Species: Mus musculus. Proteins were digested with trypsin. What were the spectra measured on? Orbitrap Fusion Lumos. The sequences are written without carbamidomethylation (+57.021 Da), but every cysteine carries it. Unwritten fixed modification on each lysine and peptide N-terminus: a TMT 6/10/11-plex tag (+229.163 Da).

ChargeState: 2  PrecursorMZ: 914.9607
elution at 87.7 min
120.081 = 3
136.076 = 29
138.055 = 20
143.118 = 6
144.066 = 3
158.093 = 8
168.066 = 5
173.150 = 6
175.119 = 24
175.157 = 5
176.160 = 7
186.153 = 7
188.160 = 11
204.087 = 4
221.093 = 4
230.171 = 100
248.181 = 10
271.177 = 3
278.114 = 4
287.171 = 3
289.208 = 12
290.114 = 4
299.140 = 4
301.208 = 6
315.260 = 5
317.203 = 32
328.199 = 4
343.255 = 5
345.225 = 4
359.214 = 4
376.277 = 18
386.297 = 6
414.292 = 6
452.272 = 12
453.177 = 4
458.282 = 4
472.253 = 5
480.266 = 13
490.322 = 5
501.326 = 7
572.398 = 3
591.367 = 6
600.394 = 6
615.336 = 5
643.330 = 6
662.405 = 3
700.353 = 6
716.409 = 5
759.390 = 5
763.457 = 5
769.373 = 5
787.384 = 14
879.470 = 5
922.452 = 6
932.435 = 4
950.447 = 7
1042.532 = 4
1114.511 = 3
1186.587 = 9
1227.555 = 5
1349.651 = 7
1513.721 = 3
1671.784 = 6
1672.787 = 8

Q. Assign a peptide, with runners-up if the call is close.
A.
1. SYYGSYYGGLGSGIR	99%

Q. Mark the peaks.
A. [(175.12, "y1"), (345.23, "y3"), (716.41, "y8"), (879.47, "y9"), (1042.53, "y10"), (1186.59, "y12"), (1349.65, "y13"), (317.20, "b1"), (480.27, "b2"), (643.33, "b3"), (700.35, "b4"), (787.38, "b5"), (950.45, "b6"), (1227.56, "b9"), (158.09, "y1-NH3"), (271.18, "y2-NH3"), (328.20, "y3-NH3"), (472.25, "y5-NH3"), (769.37, "b5-H2O"), (932.44, "b6-H2O"), (289.21, "a1"), (452.27, "a2"), (615.34, "a3"), (759.39, "a5"), (922.45, "a6"), (221.09, "int YG"), (278.11, "int YGG"), (136.08, "imm. Y"), (230.17, "tag ion")]

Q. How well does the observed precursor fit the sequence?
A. Theoretical m/z 914.9570; mass error +4.0 ppm.

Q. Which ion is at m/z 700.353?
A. m/z 700.353 corresponds to b4, i.e. the first 4 residues (SYYG), charge 1+.

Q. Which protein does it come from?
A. Keratin-associated protein 19-5 (Krtap19-5, O08632), residues 2 to 16.